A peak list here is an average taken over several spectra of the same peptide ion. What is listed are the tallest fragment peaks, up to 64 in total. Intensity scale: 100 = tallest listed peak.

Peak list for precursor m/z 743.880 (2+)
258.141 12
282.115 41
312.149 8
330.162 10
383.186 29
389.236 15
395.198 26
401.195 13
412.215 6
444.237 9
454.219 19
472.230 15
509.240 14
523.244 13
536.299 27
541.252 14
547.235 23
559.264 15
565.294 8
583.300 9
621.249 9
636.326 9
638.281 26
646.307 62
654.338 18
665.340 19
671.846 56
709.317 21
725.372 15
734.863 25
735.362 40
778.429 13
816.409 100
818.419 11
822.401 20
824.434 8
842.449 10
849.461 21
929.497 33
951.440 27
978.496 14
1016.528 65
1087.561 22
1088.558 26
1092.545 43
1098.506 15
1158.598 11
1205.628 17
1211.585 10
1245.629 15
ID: SGHLNEALEFIEK [99%]
Modified residues: none | Molecular formula: C66H103N17O22 | Calculated monoisotopic mass: 1485.7464 Da | Matched intensity: 46% | Bond coverage: 10 of 12
Explained peaks: 389.236 [y3+], 536.299 [y4+], 665.340 [y5+], 778.429 [y6+], 849.461 [y7+], 978.496 [y8+], 1092.545 [y9+], 1205.628 [y10+], 671.846 [y11++], 282.115 [b3+], 395.198 [b4+], 509.240 [b5+], 638.281 [b6+], 709.317 [b7+], 822.401 [b8+], 951.440 [b9+], 1098.506 [b10+], 1211.585 [b11+], 258.141 [y2-H2O+], 621.249 [b6-NH3+], 734.863 [parent-H2O++], 735.362 [parent-NH3++]

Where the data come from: The specimen is from Zea mays. Fragmentation | CID.